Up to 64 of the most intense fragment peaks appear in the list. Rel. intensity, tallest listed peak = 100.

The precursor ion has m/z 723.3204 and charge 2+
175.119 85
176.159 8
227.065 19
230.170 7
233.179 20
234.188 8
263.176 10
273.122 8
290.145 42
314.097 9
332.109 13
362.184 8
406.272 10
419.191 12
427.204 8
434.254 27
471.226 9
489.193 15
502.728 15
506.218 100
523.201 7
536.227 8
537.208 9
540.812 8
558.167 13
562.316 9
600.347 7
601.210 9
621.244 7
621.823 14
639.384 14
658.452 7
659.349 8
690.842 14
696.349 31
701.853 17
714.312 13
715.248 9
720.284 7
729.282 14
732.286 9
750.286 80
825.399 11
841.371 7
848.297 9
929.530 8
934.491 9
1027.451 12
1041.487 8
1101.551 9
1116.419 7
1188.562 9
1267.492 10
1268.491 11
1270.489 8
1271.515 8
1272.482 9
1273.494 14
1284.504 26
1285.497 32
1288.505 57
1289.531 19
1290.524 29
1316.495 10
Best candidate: [TMTpro]-EFDEDSEDR 99%
Modified residues: a TMTpro tag on the N-terminus | Chemical formula: C53[13C]7H89N13[15N]2O26 | Calculated monoisotopic mass: 1444.6279 Da | Bonds covered: 7 of 8 | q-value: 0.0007 | Organism: Homo sapiens | Observed mass: 1444.626 Da | Stretches of unproven order: F2-D3
Marked peaks: 175.119 y1; 290.145 y2; 314.097 internal EDS-H2O; 332.109 internal EDS; 419.191 y3; 434.254 b1; 489.193 y4-NH3; 506.218 y4; 621.244 y5; 696.349 b3; 714.312 p-H2O++; 750.286 y6; 1027.451 b6; 1271.515 b8

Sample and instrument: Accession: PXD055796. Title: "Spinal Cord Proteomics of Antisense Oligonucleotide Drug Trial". In terms of species, the sample is from Homo sapiens. Recorded for this sample: run type: fraction series; material: spinal cord tissue; extract: high-pH reversed-phase peptide fraction; fraction: 24. Cleaved with trypsin. Fragmentation by HCD; spectra measured on Orbitrap Astral.